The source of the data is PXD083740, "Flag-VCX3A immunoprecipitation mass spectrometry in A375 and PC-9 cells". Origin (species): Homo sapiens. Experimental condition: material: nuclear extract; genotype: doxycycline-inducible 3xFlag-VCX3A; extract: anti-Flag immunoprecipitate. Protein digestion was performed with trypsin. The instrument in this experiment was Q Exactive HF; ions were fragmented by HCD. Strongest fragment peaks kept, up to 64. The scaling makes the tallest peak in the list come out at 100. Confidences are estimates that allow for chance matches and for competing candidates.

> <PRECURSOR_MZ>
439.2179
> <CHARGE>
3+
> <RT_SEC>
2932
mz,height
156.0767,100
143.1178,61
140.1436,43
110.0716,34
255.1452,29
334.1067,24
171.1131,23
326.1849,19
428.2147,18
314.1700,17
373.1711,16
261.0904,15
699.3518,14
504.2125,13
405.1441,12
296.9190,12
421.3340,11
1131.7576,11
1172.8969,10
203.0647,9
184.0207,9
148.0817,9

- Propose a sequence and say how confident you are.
  #1 AVSDMIMELAVH [firm]

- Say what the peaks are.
  156.0767 (y1), 255.1452 (y2), 326.1849 (y3), 699.3518 (y6), 171.1131 (b2), 373.1711 (b4), 504.2125 (b5), 143.1178 (a2), 203.0647 (internal SD), 261.0904 (internal ME), 314.1700 (internal ELA), 334.1067 (internal SDM), 110.0716 (imm(H))

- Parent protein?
  Structural maintenance of chromosomes protein 3 (SMC3, Q9UQE7), residues 1156 to 1167.

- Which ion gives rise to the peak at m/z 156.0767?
  mz=156.0767; ion=y1; description=the last residue (H), charge 1+

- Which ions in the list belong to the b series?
  b2, b4 and b5.